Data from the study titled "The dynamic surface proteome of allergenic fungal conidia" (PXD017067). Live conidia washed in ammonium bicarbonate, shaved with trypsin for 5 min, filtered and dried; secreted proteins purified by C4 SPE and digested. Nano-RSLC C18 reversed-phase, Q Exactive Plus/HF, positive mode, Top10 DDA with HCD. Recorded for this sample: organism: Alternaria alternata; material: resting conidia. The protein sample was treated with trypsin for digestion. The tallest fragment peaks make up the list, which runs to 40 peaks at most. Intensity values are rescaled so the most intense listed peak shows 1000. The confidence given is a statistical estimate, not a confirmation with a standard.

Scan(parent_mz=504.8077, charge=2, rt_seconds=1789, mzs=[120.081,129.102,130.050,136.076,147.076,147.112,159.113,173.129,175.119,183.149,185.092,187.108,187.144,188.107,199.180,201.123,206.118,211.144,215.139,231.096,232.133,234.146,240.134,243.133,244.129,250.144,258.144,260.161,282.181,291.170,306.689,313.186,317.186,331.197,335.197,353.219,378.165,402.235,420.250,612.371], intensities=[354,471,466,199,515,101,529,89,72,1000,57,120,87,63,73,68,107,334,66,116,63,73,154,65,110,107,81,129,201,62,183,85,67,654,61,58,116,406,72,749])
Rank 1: SVPIPIAPSK
Chance of being right: 99%
Competing matches: none close
Formula: C47H81N11O13
Calculated mass: 1007.6015 Da
Precursor error: -0.7 ppm
Explained intensity: 43%
Bonds covered: 6 of 9
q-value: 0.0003
Measured neutral mass: 1007.601 Da
Annotation: 147.112 y1, 234.146 y2, 331.197 y3, 402.235 y4, 612.371 y6, 306.689 y6(2+), 187.108 b2, 129.102 y1-H2O, 313.186 y3-H2O, 159.113 a2, 282.181 internal PIA